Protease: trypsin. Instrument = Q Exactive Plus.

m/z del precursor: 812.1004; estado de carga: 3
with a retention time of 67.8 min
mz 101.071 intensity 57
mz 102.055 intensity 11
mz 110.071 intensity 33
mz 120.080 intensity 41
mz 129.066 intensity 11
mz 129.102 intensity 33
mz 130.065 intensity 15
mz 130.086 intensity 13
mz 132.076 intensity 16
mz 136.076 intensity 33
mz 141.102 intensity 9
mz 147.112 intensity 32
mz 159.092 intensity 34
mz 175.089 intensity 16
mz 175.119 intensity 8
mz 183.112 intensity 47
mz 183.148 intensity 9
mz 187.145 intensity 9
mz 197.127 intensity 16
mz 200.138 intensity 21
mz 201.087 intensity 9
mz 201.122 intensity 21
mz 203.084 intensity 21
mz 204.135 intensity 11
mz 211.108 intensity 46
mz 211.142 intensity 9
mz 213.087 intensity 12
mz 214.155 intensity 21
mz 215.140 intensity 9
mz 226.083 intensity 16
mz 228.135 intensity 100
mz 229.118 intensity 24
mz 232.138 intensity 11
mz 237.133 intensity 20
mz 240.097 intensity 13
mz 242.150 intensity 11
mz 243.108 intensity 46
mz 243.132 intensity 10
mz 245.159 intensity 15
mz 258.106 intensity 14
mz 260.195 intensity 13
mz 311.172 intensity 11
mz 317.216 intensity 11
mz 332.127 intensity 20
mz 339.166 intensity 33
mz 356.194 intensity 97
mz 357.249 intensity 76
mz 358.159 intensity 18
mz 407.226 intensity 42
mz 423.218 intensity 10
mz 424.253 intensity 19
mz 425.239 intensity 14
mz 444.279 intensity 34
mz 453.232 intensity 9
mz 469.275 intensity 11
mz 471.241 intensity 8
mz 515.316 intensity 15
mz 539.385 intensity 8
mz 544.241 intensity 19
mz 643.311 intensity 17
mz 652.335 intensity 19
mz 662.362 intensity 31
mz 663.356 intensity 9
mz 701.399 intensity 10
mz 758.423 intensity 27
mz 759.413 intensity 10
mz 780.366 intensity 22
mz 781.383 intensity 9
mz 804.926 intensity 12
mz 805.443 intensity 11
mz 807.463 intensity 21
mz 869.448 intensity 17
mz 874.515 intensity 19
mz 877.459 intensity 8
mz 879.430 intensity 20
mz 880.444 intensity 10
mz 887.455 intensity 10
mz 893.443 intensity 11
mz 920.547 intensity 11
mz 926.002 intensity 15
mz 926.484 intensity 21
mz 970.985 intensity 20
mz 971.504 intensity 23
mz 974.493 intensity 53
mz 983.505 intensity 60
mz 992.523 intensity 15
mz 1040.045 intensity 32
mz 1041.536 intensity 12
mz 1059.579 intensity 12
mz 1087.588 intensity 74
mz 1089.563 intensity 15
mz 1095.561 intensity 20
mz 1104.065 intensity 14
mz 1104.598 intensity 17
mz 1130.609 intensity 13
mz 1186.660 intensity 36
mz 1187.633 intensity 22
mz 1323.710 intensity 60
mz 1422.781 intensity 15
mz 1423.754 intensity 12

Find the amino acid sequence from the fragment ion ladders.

The 3+ precursor ion, m/z 812.1004, has neutral mass 2433.279 Da.

y series, read from the C-terminus, beginning at water plus a proton (19.018):
y1 147.112: +128.094 = K
y2 260.195: +113.083 = L/I
y3 357.249: +97.054 = P
y4 444.279: +87.030 = S
y5 515.316: +71.037 = A
y6 701.399: +186.083 = W
y7 758.423: +57.024 = G
y8 887.455: +129.032 = E
y9 974.493: +87.038 = S
y10 1087.588: +113.095 = L/I
y11 1186.660: +99.072 = V
y12 1323.710: +137.050 = H
y13 1422.781: +99.071 = V
From the final y ion to the whole peptide (MH+): 1011.51 = a gap, not read here

The b series is read from the N-terminus and starts from a proton (1.007):
b2 228.135: +227.128 = a gap that could be A + R, or L/I + N, or Q + V
b3 356.194: +128.059 = Q
b4 469.275: +113.081 = L/I

Joining the ladders at b 469.275 and y 1422.781: 543.24 = a gap, not read here

These singly charged ions give only part of the sequence: [227.128 Da]QL[543.24 Da]VHVLSEGWASPLK. L stands for leucine or isoleucine, which have the same mass.

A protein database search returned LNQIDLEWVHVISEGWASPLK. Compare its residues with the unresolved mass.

LN weighs 227.127, for the gap of 227.128.
DLEW weighs 543.233, for the gap of 543.24.
Whole peptide: calculated 2433.269 Da, measured 2433.279.

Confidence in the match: near certain, 99%
Fragment ions: 101.071 = immonium Q, 102.055 = immonium E, 110.071 = immonium H, 129.102 = y1-18, 130.086 = y1-17, 147.112 = y1, 159.092 = immonium W, 183.112 = int IS-18, 183.148 = int PL-28, 200.138 = a2, 201.122 = int IS, 211.108 = b2-17, 211.142 = int PL, 214.155 = int QI-28, 215.140 = int LE-28, 228.135 = b2, 229.118 = int ID, 237.133 = int VH, 242.150 = int QI, 243.108 = int NQ, 243.132 = int LE, 260.195 = y2, 339.166 = b3-17, 356.194 = b3, 357.249 = y3, 358.159 = int DLE, 444.279 = y4, 469.275 = b4, 471.241 = int IDLE, 515.316 = y5, 544.241 = int DLEW, 662.362 = y12^2+, 701.399 = y6, 758.423 = y7, 804.926 = y14^2+, 869.448 = y15^2+, 887.455 = y8, 926.002 = y16^2+, 974.493 = y9, 983.505 = y17^2+, 1040.045 = y18^2+, 1087.588 = y10, 1095.561 = y19-17^2+, 1104.065 = y19^2+, 1186.660 = y11, 1323.710 = y12, 1422.781 = y13